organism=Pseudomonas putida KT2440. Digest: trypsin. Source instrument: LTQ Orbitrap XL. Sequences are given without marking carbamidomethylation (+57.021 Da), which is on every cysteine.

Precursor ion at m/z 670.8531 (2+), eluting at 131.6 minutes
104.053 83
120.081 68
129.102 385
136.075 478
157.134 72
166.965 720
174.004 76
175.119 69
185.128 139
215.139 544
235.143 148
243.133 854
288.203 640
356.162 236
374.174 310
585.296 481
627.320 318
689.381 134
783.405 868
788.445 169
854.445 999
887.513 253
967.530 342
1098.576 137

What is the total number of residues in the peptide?
The peptide is 12 residues long.

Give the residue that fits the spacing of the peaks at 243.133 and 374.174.
Spacing 131.041 -> methionine (M), residue mass 131.040.

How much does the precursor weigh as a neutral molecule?
Result 1339.692 Da; calc: (m/z − 1.00728) × 2.

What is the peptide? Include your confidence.
* ELMLAGVSHDLR, probability 0.99

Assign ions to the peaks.
m/z 104.053: Imm-M
m/z 157.134: internal LA-CO
m/z 175.119: y1
m/z 185.128: internal LA
m/z 215.139: a2
m/z 243.133: b2
m/z 288.203: y2
m/z 356.162: b3-H2O
m/z 374.174: b3
m/z 627.320: y5
m/z 783.405: y7
m/z 854.445: y8
m/z 967.530: y9
m/z 1098.576: y10